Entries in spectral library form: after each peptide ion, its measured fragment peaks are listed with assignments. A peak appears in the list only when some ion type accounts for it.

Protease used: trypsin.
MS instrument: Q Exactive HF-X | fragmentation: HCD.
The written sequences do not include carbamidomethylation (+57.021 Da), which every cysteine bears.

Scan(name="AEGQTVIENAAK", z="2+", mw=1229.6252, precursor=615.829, mz_values=[101.07,102.06,129.10,130.09,147.11,158.09,173.09,186.09,201.09,201.13,218.15,243.14,258.11,269.13,287.14,289.19,297.12,315.13,386.21,403.24,414.24,478.27,506.78,532.28,645.37,744.44,845.48,1013.54,1030.57], intensity_values=[11,18,40,11,24,8,100,30,97,7,13,7,15,21,37,10,12,9,8,27,11,15,12,45,97,59,95,13,55], ion=["Imm-Q","Imm-E","y1-H2O","y1-NH3","y1","internal GQ-CO","a2","internal GQ","b2","y2-NH3","y2","internal IE","b3","internal GQT-H2O","internal GQT","y3","internal EGQ-H2O","internal EGQ","y4-NH3","y4","y8-H2O²⁺","y9-H2O²⁺","y10-H2O²⁺","y5","y6","y7","y8","y10-NH3","y10"])
Chance of being right: 99%

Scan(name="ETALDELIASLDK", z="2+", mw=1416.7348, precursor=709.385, mz_values=[129.10,147.11,203.10,213.09,284.13,302.14,358.17,397.21,462.26,512.24,533.30,641.29,646.39,759.47,888.52,1003.54,1116.62,1187.66], intensity_values=[15,29,20,43,41,26,19,18,40,24,40,19,36,34,33,100,46,40], ion=["y1-H2O","y1","a2","b2-H2O","b3-H2O","b3","internal LDE","b4-H2O","y4","b5-H2O","y5","b6-H2O","y6","y7","y8","y9","y10","y11"])
Chance of being right: 99%

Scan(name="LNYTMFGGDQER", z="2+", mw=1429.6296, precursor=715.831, mz_values=[120.08,136.08,175.12,200.14,211.11,228.14,237.13,247.11,250.12,265.12,278.12,361.15,379.17,391.20,432.23,474.24,475.23,604.27,605.28,661.30,808.37,939.41,1040.46,1203.53,1317.58], intensity_values=[7,36,19,12,18,100,6,6,9,13,9,12,6,18,22,12,9,11,5,74,100,61,60,37,6], ion=["Imm-F","Imm-Y","y1","a2","b2-NH3","b2","internal YT-CO","internal YT-H2O","internal NY-CO","internal YT","internal NY","internal NYT-H2O","internal NYT","b3","y3","b4-H2O","b4-NH3","y5","b5-H2O","y6","y7","y8","y9","y10","y11"])
Chance of being right: 99%